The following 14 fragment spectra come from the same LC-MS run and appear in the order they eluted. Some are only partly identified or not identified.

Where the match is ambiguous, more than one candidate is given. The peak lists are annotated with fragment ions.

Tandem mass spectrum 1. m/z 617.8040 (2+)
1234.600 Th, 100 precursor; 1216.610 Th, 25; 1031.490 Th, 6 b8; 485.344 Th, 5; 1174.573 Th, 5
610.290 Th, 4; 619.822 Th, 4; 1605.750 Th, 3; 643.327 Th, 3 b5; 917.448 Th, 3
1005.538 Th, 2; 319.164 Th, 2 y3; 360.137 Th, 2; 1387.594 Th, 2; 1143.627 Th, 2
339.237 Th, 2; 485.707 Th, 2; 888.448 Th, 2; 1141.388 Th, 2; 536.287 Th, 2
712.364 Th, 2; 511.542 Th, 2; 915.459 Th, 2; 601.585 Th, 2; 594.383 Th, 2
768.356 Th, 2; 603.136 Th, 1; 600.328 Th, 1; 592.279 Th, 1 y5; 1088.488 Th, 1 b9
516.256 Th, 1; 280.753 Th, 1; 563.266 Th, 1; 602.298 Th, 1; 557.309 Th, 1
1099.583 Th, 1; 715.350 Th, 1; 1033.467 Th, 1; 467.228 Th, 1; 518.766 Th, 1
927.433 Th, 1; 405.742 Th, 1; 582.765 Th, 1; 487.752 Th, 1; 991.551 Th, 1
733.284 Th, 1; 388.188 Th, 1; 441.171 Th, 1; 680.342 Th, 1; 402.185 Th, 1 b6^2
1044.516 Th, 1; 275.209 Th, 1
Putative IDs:
1. YRHSVC(cam)IN(deam)GK, probability 60%

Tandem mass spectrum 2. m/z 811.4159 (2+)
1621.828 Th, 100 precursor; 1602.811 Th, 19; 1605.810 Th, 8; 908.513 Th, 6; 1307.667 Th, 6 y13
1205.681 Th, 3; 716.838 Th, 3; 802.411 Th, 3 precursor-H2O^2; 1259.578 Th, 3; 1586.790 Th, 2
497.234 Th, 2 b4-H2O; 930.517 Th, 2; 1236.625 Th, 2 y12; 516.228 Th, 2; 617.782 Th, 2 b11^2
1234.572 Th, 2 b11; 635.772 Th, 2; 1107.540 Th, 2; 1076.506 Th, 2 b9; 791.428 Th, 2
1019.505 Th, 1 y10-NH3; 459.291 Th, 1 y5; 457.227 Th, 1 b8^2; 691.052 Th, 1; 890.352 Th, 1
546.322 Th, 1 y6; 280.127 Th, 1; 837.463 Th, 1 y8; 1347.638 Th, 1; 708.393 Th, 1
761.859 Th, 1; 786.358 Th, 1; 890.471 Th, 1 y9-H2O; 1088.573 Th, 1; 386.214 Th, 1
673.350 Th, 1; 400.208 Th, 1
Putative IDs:
1. (cam)-EKAEAQAQYSAAVAK, probability 25%
2. EK(cam)AEAQAQYSAAVAK, probability 10%

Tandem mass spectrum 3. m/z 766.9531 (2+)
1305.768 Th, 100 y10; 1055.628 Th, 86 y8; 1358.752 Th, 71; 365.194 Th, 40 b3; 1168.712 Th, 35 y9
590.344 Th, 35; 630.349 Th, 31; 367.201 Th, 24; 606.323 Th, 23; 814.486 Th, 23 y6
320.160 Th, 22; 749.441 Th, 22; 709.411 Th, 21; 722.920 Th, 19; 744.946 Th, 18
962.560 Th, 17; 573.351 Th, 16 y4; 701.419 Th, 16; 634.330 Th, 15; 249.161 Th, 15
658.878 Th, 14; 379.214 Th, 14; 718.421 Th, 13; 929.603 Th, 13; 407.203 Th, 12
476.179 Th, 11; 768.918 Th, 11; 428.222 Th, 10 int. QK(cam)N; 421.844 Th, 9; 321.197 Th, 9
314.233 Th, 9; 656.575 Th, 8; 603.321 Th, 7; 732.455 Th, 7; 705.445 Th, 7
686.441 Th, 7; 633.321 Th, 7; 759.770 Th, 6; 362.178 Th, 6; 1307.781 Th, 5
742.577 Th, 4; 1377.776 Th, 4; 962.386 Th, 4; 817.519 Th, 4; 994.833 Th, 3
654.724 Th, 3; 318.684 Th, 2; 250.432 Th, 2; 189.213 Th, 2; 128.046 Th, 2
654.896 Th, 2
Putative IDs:
1. VQHIQLLQK(cam)NVR, probability 65%

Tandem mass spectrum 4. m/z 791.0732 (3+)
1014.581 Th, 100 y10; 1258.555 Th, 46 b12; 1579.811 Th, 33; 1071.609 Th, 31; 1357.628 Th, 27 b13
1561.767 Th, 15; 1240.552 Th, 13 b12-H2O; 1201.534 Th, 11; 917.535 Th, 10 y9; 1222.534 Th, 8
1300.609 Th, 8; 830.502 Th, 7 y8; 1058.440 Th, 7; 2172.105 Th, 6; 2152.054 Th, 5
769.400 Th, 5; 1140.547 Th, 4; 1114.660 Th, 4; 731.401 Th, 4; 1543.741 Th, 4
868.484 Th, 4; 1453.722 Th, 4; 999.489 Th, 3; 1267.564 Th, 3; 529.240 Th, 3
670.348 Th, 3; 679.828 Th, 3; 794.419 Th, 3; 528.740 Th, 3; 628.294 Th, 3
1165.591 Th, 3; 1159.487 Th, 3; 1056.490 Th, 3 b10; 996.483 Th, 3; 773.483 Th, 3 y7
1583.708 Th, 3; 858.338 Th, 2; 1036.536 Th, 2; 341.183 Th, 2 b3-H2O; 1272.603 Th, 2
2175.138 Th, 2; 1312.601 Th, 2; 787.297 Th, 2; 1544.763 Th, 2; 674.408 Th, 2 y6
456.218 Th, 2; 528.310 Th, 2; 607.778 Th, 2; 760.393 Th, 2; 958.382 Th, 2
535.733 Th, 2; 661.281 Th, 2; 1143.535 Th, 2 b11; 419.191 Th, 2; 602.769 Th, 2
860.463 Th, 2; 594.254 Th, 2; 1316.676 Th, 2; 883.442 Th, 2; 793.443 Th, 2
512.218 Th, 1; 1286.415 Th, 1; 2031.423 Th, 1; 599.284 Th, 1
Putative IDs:
1. (cam)-VTTVASHTSDSDVPSGVTEVVVK, probability 35%

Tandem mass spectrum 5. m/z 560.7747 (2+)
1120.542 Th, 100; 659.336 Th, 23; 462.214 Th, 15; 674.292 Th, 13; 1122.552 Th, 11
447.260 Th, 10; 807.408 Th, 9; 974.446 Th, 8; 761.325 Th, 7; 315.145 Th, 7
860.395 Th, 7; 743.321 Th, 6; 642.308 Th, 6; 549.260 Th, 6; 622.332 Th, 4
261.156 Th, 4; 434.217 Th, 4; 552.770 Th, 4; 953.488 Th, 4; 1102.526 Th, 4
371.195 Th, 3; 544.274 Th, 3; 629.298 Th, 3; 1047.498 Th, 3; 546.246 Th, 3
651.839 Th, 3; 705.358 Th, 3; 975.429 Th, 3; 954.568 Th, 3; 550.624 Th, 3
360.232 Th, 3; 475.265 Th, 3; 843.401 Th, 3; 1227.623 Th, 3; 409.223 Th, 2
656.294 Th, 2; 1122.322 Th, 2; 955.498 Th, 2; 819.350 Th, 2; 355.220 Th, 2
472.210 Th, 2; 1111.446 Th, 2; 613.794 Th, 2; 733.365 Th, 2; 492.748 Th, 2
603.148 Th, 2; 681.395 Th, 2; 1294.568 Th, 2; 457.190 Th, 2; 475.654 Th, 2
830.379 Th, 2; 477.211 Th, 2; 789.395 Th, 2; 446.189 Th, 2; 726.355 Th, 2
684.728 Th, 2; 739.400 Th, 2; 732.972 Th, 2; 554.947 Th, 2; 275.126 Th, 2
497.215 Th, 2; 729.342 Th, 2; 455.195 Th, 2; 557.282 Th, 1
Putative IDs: not identified

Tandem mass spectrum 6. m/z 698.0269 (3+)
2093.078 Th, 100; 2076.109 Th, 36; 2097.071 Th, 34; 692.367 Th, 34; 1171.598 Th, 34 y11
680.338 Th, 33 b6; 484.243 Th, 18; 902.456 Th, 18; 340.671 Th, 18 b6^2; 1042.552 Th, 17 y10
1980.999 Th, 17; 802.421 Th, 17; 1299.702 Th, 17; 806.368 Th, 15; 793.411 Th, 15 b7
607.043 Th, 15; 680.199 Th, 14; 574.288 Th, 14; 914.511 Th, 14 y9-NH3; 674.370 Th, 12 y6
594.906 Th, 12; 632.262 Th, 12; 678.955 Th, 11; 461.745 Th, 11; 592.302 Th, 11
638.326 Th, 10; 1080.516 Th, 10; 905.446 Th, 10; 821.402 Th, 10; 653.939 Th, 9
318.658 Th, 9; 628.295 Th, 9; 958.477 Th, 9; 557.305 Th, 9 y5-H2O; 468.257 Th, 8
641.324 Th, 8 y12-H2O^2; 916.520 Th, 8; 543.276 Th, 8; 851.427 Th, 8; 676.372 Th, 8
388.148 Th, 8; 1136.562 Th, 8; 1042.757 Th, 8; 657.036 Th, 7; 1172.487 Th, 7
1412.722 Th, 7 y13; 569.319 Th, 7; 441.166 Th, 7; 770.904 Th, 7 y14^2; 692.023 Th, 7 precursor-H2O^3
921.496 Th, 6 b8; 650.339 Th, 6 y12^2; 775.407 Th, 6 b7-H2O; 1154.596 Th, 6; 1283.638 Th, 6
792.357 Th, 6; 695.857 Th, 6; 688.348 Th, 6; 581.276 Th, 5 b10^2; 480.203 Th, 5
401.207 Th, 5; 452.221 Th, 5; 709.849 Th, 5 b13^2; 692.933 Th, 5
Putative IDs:
1. LHTEAQIQEE(-h2o)GTVVELTGR, probability 20%
2. LHTEAQIQEEGT(-h2o)VVELTGR, probability 5%
3. LHTEAQIQEEGTVVELT(-h2o)GR, probability 5%

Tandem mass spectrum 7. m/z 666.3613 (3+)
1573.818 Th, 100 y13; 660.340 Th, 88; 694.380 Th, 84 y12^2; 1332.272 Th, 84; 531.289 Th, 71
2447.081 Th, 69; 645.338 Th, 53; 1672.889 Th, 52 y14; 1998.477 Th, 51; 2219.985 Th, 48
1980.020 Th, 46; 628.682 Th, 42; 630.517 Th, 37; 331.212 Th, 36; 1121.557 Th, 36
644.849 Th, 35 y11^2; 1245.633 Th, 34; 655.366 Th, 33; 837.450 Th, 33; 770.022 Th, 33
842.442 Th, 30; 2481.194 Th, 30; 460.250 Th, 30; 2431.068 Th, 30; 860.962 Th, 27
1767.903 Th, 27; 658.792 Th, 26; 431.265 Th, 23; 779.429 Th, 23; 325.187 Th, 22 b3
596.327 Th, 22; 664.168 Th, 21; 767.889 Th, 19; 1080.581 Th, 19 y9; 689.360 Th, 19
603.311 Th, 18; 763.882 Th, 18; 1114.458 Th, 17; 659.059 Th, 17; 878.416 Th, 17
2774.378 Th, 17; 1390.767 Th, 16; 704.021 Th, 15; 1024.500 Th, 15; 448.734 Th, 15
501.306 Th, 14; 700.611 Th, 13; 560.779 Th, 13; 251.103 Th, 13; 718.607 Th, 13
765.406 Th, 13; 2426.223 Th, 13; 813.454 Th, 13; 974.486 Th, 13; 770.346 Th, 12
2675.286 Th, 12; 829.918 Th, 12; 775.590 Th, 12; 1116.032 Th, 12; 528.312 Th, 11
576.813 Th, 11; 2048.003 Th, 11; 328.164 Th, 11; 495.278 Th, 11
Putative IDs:
1. NPLVWVHASPEH(cam)VVVTR, probability 25%
2. NPLVWVHASPE(cam)HVVVTR, probability 10%

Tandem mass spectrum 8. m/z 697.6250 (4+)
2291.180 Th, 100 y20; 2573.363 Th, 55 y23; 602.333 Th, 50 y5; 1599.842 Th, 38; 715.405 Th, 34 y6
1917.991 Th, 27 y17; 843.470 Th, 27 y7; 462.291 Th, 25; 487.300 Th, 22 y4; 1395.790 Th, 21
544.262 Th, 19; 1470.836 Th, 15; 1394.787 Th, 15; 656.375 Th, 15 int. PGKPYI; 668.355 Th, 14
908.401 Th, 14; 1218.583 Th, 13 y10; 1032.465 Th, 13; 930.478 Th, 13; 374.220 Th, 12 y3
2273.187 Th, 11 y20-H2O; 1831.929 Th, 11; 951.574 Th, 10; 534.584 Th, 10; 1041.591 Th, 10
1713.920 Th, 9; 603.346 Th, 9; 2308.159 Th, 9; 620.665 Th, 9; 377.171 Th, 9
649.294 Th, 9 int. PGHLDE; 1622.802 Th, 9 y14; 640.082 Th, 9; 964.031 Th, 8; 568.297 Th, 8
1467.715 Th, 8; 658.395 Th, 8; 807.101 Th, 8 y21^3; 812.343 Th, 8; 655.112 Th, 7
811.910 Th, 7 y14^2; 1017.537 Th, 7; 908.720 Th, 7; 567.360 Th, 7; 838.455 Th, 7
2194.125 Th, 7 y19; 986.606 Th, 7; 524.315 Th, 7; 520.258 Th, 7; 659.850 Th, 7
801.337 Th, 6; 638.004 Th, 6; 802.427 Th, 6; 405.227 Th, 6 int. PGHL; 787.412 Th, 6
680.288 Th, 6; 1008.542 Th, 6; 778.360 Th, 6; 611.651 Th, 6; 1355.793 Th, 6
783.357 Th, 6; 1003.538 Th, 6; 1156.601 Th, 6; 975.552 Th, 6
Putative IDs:
1. ITPGKPYILT(-h2o)VPGHLDEMQLDIQAR, probability 40%
2. IT(-h2o)PGKPYILTVPGHLDEMQLDIQAR, probability 30%

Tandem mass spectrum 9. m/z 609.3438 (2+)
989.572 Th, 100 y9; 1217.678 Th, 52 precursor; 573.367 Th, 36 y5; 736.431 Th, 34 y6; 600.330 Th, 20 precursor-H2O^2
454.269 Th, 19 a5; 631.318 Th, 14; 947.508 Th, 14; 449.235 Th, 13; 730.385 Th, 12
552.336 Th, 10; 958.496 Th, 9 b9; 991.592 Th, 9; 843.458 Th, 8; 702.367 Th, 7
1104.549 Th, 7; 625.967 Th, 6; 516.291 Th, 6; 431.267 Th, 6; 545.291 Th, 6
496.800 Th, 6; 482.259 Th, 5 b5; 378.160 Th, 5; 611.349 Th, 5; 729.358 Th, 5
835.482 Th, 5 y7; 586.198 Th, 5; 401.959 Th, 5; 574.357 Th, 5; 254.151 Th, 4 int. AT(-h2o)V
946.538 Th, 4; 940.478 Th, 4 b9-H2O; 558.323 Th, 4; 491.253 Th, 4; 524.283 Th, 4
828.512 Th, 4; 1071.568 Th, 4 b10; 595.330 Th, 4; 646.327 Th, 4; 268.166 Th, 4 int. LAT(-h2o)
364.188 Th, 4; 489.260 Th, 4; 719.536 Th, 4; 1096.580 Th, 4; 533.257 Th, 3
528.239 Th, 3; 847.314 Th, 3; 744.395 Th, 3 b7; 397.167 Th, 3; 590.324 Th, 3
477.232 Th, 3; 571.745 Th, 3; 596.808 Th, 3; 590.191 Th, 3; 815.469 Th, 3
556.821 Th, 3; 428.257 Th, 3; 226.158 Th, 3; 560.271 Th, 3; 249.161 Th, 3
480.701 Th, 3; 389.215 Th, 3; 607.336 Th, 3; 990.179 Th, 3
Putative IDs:
1. DLAT(-h2o)VYVDVLK, probability 85%

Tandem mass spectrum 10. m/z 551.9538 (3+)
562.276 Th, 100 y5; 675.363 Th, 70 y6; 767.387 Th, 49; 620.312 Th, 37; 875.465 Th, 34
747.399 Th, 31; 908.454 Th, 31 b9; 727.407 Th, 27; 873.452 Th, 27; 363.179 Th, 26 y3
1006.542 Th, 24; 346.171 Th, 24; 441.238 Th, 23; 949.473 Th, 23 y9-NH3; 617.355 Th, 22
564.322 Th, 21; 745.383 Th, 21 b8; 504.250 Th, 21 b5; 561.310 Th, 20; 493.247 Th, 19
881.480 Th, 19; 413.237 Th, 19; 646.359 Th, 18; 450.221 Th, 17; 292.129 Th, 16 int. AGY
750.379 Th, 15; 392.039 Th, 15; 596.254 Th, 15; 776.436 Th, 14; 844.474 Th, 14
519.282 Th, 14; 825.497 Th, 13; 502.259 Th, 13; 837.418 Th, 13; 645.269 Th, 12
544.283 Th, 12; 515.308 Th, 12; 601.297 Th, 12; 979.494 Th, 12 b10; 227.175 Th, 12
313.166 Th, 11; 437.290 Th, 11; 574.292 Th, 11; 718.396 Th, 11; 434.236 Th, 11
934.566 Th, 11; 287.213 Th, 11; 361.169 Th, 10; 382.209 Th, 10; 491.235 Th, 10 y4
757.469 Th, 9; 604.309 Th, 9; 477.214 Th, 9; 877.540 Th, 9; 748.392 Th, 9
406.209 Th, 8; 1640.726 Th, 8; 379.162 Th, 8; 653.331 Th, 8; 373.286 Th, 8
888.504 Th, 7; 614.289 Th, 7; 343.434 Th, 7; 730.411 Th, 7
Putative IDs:
1. SYT(-h2o)VAIAGYALAQMGR, probability 20%
2. S(-h2o)YTVAIAGYALAQMGR, probability 15%

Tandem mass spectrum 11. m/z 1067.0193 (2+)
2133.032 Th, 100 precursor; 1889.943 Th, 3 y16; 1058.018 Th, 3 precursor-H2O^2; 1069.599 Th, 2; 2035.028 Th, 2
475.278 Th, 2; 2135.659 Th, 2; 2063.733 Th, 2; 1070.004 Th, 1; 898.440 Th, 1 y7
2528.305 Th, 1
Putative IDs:
1. GWVTDGFSSLK(cam)DYWSTVK, probability 20%
2. (cam)-GWVTDGFSSLKDYWSTVK, probability 10%
3. GWVTD(cam)GFSSLKDYWSTVK, probability 5%

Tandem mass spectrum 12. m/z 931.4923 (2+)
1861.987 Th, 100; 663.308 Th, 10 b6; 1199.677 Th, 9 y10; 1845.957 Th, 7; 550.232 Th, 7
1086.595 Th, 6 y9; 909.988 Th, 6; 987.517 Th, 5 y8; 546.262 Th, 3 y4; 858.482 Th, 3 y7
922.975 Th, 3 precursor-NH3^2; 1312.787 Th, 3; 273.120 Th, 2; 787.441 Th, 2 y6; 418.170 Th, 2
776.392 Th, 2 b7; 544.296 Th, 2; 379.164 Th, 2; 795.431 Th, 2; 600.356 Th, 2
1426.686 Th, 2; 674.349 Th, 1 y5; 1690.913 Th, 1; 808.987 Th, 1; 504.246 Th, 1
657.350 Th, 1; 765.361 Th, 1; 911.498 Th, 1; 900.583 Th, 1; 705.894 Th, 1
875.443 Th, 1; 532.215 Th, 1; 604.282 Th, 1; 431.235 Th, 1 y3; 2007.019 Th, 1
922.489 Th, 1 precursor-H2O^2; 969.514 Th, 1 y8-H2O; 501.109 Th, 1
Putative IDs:
1. (cam)-GATYNVIVEALKDQQR, probability 70%

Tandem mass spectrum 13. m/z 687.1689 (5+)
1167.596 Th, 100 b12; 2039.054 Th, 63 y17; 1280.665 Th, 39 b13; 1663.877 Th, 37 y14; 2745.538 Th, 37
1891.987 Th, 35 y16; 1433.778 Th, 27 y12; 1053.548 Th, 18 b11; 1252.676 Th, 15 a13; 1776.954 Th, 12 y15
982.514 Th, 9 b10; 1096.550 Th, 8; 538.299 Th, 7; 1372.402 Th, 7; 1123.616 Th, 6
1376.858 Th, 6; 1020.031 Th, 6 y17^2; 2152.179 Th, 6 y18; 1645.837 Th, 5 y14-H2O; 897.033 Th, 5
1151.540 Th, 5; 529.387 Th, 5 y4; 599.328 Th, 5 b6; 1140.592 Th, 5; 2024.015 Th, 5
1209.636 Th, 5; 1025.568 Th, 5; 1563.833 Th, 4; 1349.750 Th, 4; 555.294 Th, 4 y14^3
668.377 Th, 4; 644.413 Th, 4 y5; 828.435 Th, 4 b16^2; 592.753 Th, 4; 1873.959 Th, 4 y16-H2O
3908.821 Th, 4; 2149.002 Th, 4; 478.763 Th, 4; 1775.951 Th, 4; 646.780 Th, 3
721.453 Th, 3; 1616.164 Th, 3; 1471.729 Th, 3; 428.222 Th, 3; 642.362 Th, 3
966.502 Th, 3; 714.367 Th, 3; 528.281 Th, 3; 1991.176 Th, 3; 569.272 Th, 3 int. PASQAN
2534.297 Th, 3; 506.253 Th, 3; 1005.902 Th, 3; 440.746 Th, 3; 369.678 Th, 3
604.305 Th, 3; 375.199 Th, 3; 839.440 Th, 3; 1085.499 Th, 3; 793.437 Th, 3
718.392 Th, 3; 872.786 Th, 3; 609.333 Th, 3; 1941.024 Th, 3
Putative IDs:
1. AIT(-h2o)PPHPASQANIIFDITEGNLRDSFDIIKR, probability 30%
2. AITPPHPAS(-h2o)QANIIFDITEGNLRDSFDIIKR, probability 5%

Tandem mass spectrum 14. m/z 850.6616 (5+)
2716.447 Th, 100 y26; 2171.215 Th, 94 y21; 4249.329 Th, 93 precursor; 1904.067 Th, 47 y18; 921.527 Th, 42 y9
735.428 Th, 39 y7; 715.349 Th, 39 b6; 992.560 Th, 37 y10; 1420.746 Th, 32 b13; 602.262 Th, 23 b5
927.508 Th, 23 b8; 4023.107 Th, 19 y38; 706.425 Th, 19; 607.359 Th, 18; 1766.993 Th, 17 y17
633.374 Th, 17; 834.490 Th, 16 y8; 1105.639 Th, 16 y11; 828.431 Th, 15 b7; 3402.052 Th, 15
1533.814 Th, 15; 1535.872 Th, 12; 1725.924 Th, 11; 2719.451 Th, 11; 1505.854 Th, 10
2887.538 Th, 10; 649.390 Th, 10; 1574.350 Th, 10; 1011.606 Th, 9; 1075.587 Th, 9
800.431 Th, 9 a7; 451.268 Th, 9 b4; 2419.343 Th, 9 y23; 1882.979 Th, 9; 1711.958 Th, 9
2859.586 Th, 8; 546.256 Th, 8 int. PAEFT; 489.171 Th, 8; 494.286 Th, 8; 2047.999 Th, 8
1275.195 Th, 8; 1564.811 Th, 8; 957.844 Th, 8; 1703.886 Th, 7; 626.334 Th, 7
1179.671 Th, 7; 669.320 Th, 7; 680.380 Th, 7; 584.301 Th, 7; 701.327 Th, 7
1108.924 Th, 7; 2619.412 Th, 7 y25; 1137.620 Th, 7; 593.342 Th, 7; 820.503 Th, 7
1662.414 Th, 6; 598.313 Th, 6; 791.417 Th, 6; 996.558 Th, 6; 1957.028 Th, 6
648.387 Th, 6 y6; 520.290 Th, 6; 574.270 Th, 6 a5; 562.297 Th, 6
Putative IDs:
1. LLSHC(triox)LLVTLAAHLPAEFTPAVHASLDKFLASVSTVLTSK, probability 40%

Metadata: Sample origin: Homo sapiens. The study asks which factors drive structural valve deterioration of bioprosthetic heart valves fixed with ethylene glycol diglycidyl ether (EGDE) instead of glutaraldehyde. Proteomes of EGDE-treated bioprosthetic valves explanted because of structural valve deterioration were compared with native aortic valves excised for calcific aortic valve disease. Digestion: trypsin. Mass spectrometer used: maXis.